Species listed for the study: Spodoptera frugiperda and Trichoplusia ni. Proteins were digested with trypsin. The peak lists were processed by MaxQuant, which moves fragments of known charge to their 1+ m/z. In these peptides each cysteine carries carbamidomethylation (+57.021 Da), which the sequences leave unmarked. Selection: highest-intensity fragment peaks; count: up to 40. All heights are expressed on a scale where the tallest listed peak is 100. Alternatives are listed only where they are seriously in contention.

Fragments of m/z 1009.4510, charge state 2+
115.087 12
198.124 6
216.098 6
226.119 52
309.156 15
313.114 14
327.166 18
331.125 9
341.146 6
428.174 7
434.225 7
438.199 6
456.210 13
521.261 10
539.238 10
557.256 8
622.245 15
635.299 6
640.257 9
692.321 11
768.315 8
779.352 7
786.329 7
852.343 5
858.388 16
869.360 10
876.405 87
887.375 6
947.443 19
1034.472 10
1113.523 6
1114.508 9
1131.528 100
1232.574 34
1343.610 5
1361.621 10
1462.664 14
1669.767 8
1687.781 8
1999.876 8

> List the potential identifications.
1. QSDPQTETPSAPSGNSGTEK (confident)

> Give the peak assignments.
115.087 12 n/a
198.124 6 int PQ-CO
216.098 6 b2
226.119 52 int PQ
309.156 15 int PQT-H2O
313.114 14 b3-H2O
327.166 18 int PQT
331.125 9 b3
341.146 6 int DPQ
428.174 7 b4
434.225 7 y4
438.199 6 n/a
456.210 13 int PQTE
521.261 10 y5
539.238 10 n/a
557.256 8 int PQTET
622.245 15 n/a
635.299 6 y6
640.257 9 b6-NH3
692.321 11 y7
768.315 8 b7-H2O
779.352 7 y8
786.329 7 b7
852.343 5 n/a
858.388 16 y9-H2O
869.360 10 b8-H2O
876.405 87 y9
887.375 6 b8
947.443 19 y10
1034.472 10 y11
1113.523 6 y12-H2O
1114.508 9 y12-NH3
1131.528 100 y12
1232.574 34 y13
1343.610 5 y14-H2O
1361.621 10 y14
1462.664 14 y15
1669.767 8 y17-H2O
1687.781 8 y17
1999.876 8 n/a

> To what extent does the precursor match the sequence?
Using the theoretical m/z of 1009.4509, one obtains an error of +0.1 ppm.

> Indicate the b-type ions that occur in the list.
b2, b3, b4, b7 and b8.

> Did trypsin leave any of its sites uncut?
No site was missed.

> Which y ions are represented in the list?
y4, y5, y6, y7, y8, y9, y10, y11, y12, y13, y14, y15 and y17.